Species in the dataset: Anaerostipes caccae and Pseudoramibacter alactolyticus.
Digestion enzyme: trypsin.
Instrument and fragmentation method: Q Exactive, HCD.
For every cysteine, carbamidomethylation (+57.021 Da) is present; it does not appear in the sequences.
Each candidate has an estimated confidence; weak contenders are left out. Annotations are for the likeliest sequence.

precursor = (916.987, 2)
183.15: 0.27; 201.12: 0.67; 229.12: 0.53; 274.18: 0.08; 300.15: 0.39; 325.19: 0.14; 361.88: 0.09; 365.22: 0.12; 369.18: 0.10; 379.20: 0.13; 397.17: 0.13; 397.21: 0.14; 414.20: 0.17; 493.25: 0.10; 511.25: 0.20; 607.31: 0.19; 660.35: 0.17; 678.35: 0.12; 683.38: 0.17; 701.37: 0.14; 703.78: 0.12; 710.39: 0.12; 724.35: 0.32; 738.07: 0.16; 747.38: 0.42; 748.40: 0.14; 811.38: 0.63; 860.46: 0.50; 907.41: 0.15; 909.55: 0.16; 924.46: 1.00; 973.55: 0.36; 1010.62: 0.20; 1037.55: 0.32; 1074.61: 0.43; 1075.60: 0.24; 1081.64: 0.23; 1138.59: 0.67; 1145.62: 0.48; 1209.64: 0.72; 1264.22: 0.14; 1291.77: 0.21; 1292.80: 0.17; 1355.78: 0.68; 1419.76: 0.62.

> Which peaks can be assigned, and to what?
201.12 -> a(2) | 229.12 -> b(2) | 300.15 -> b(3) | 325.19 -> internal NPI | 397.17 -> b(4)-NH3 | 414.20 -> b(4) | 493.25 -> b(5)-H2O | 511.25 -> b(5) | 607.31 -> b(6)-NH3 | 660.35 -> y(6)-CH4SO | 678.35 -> b(7)-NH3 | 710.39 -> y(13)(2+) | 724.35 -> y(6) | 747.38 -> y(7)-CH4SO | 811.38 -> y(7) | 860.46 -> y(8)-CH4SO | 924.46 -> y(8) | 973.55 -> y(9)-CH4SO | 1037.55 -> y(9) | 1138.59 -> y(10) | 1209.64 -> y(11) | 1355.78 -> y(13)-CH4SO | 1419.76 -> y(13)

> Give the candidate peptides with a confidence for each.
1. DIANPIATILSAAM(ox)M(ox)LR: 0.99

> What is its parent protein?
3-isopropylmalate dehydrogenase (leuB, B0MCE2, Anaerostipes caccae), residues 294 to 310.

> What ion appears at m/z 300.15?
For m/z 300.15, the assignment is b(3): the first 3 residues (DIA), charge 1+.

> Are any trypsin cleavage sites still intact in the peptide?
No.

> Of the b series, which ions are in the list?
b2, b3, b4 and b5.